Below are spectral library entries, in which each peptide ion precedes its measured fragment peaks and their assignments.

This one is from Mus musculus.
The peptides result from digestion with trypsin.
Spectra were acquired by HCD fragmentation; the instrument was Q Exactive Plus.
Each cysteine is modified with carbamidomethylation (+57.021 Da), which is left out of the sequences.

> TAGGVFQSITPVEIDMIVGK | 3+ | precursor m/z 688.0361
ion at 143.118, 26.3
ion at 145.096, 70.2 "a2"
ion at 147.112, 37.9 "y1"
ion at 159.091, 73.2
ion at 169.133, 74.5
ion at 173.091, 49.6 "b2"
ion at 173.128, 33.9
ion at 175.118, 85.6
ion at 183.148, 28.4
ion at 185.164, 28.4
ion at 187.070, 30.1
ion at 187.143, 39.5
ion at 197.127, 71.8
ion at 201.122, 54.1
ion at 204.133, 48.8 "y2"
ion at 211.143, 25.8
ion at 213.159, 26.8
ion at 215.138, 41.9
ion at 228.133, 29.6
ion at 229.092, 32.7
ion at 229.117, 25.6
ion at 276.132, 30.3
ion at 300.153, 38.4
ion at 303.202, 41.4 "y3"
ion at 304.161, 30.3
ion at 326.170, 54.5 "internal-PVE"
ion at 360.157, 27.2 "internal-IDM"
ion at 386.201, 30.4 "b5"
ion at 465.243, 29.3
ion at 546.291, 27.7
ion at 547.331, 28.0 "y5"
ion at 550.801, 35.3 "y10^2"
ion at 554.279, 36.4 "internal-PVEID"
ion at 578.328, 33.0
ion at 601.368, 63.8
ion at 650.320, 26.0
ion at 661.319, 29.1 "b7"
ion at 662.348, 38.5 "y6"
ion at 668.332, 52.6
ion at 685.321, 43.3 "internal-PVEIDM"
ion at 716.392, 65.1
ion at 718.328, 50.2
ion at 727.412, 36.0
ion at 730.337, 29.1
ion at 775.435, 40.6 "y7"
ion at 781.413, 48.4
ion at 783.378, 27.9
ion at 791.402, 42.8
ion at 798.408, 30.7
ion at 821.429, 32.8
ion at 851.457, 40.8
ion at 879.454, 79.8
ion at 880.468, 52.4
ion at 904.473, 67.5 "y8"
ion at 905.493, 30.5
ion at 950.492, 73.1
ion at 964.544, 42.8
ion at 1003.550, 27.2 "y9"
ion at 1021.527, 49.4
ion at 1035.579, 75.3
ion at 1100.597, 100.0 "y10"
ion at 1181.562, 46.2
ion at 1182.544, 33.4
ion at 1201.646, 34.3 "y11"
How sure: 99%

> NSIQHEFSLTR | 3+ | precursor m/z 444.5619
ion at 101.071, 39.7 "imm(Q)"
ion at 102.055, 23.8 "imm(E)"
ion at 110.071, 82.7 "imm(H)"
ion at 115.050, 7.5
ion at 120.081, 64.7 "imm(F)"
ion at 129.066, 19.0
ion at 129.102, 28.7
ion at 130.086, 21.2
ion at 131.118, 14.5
ion at 133.043, 7.4
ion at 136.076, 12.4
ion at 143.117, 34.0
ion at 147.112, 31.1
ion at 156.076, 13.7
ion at 157.061, 22.7
ion at 157.133, 94.4
ion at 159.091, 7.5
ion at 173.128, 39.1 "internal-SI-CO"
ion at 174.087, 30.7 "a2"
ion at 175.119, 50.7 "y1"
ion at 183.112, 23.7 "internal-SI-H2O"
ion at 183.149, 18.4
ion at 185.165, 19.7
ion at 187.144, 28.4 "internal-LT-CO"
ion at 201.122, 8.5 "internal-SI"
ion at 202.082, 18.8 "b2"
ion at 215.139, 8.3 "internal-LT"
ion at 220.120, 14.9
ion at 221.102, 26.7
ion at 248.113, 18.6
ion at 249.097, 43.8
ion at 253.118, 14.7
ion at 258.143, 7.7
ion at 259.139, 17.1 "y2-NH3"
ion at 276.167, 42.6 "y2"
ion at 299.171, 15.7
ion at 315.169, 14.4 "b3"
ion at 329.182, 7.5 "internal-SIQ"
ion at 359.027, 7.4
ion at 359.688, 21.0
ion at 378.140, 26.3
ion at 389.250, 46.8 "y3"
ion at 409.291, 39.7
ion at 427.212, 12.7
ion at 427.302, 52.2
ion at 476.282, 100.0 "y4"
ion at 491.740, 28.2
ion at 500.252, 66.4 "y8-H2O^2"
ion at 500.747, 71.2 "y8-NH3^2"
ion at 508.234, 21.2
ion at 604.327, 21.5
ion at 621.318, 7.4
ion at 623.350, 95.1 "y5"
ion at 654.369, 14.7
ion at 674.381, 19.5
ion at 684.400, 16.5
ion at 685.392, 18.9
ion at 702.421, 29.9
ion at 703.410, 7.8
ion at 734.378, 14.3 "y6-H2O"
ion at 752.392, 87.8 "y6"
ion at 773.374, 17.1
ion at 889.451, 54.3 "y7"
ion at 1027.481, 14.2
How sure: 99%